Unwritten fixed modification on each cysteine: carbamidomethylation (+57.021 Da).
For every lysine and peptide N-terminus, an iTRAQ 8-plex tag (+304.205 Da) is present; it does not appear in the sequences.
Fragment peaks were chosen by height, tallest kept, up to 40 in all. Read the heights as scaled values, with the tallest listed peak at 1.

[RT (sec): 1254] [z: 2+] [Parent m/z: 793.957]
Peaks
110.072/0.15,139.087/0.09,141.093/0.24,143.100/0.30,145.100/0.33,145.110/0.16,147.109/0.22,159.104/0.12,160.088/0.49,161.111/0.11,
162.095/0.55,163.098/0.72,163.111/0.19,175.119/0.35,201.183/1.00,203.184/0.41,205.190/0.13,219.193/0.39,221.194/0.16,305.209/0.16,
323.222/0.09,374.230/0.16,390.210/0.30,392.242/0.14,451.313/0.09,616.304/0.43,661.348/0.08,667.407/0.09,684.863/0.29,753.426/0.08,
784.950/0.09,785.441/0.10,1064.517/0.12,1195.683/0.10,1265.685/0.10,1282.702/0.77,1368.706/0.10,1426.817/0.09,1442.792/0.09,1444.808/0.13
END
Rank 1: SFKPEAGSR (0.98)
Monoisotopic mass: 1585.9038 Da; Bond coverage: 4 of 8; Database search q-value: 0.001; Protein match: Collagen alpha-1(XIV) chain (COL14A1, Q05707); Neutral mass: 1585.899 Da; Termini: one end was not made by the enzyme
Fragment annotation: 175.119 y1; 390.210 y4; 616.304 y6; 1195.683 y8; 392.242 b1; 784.950 parent-H2O++; 785.441 parent-NH3++

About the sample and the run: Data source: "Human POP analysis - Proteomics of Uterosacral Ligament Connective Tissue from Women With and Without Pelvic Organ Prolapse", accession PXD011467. The sample analysed here came from Homo sapiens. The sample: material: uterosacral ligament connective tissue. The digesting enzyme was trypsin. MS instrument: Q Exactive.